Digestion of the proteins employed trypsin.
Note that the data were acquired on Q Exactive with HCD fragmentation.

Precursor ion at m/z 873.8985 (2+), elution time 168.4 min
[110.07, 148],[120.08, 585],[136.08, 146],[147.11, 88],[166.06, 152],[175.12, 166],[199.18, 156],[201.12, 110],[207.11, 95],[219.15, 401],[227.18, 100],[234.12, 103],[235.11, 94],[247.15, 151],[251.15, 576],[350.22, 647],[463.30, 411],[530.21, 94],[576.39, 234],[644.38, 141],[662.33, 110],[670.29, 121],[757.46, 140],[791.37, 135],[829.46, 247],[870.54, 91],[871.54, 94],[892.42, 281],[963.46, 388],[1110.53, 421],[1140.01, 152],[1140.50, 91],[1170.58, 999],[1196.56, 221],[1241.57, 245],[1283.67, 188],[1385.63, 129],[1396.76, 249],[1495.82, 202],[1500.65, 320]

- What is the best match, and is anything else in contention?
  {"FVDGSMFATELENMR": "high, 99%"}

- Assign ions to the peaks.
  {"120.08": "immonium F", "175.12": "y1", "219.15": "a2", "247.15": "b2", "662.33": "y5", "791.37": "y6", "892.42": "y7", "963.46": "y8", "1110.53": "y9", "1241.57": "y10", "1500.65": "y13"}
Another precursor seems to contribute: IHVLLPEDFPELPAR [z=2] - b2 251.15, b3 350.22, b4 463.30, b5 576.39, y7 829.46, y10 1170.58, y11 1283.67, y12 1396.76, y13 1495.82